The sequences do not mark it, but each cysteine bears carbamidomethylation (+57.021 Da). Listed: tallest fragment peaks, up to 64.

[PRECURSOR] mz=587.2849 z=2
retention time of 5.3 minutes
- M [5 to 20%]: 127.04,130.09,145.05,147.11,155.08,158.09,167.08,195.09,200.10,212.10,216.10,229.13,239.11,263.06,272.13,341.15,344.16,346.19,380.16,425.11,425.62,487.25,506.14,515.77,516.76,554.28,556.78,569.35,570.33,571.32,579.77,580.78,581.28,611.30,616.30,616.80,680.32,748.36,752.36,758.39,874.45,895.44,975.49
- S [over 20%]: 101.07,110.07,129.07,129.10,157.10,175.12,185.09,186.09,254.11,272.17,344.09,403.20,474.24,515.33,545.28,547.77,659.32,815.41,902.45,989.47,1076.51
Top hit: PSSSGVNAAGGGGR
Reliability: secure, 99%
Formula: C45H76N18O19
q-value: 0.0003
Protein match: Uncharacterized protein (CHLRE_15g636600v5, A0A2K3CWI5)
Position in protein: 353-366
Precursor neutral mass: 1172.555 Da
Assignments: y1 175.12, y4 346.19, y5 403.20, y6 474.24, y7 545.28, y8 659.32, y9 758.39, y10 815.41, y11 902.45, y12 989.47, y13 1076.51, b2 185.09, y1-NH3 158.09, b2-H2O 167.08, b3-H2O 254.11, b4-H2O 341.15, a2 157.10, int. AG-CO 101.07, int. AG 129.07, int. NA 186.09, int. AAG 200.10

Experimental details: In terms of species, the sample is from Chlamydomonas reinhardtii. Sample details: strain: 21gr (CC-1690, mt+); genotype: wild type; material: cilia. Proteins were subjected to digestion with trypsin. The mass spectrometer used was Q Exactive HF, with HCD as the fragmentation method.